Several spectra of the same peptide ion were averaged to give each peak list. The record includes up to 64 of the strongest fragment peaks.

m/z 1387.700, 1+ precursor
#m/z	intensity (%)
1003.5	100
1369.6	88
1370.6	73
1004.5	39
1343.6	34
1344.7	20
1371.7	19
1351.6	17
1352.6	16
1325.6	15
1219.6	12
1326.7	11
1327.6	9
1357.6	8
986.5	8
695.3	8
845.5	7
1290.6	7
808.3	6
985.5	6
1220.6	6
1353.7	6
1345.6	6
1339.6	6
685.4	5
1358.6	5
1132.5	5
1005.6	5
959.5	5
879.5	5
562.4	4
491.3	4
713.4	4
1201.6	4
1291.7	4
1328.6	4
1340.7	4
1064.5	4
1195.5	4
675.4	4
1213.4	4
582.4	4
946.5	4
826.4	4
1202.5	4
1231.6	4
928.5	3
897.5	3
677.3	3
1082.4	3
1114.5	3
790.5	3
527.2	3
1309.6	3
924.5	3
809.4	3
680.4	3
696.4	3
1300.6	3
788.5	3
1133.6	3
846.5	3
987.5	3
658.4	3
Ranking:
  PASEGTGIIAGGAMR: 0.99
Molecular formula: C57H98N18O20S | Intensity explained: 37% | Cleavages seen: 2 of 14 | Residues the ladder does not order: P1-A2, S3-E4, G5-R15
Interpreted peaks: 1003.5 [y11], 1004.5 [y11 isotope], 1219.6 [y13], 1220.6 [y13 isotope], 1369.6 [precursor-H2O]

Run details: In terms of species, the sample is from Escherichia coli. Fragmentation type: CID. Fragment tolerance: 0.5 m/z.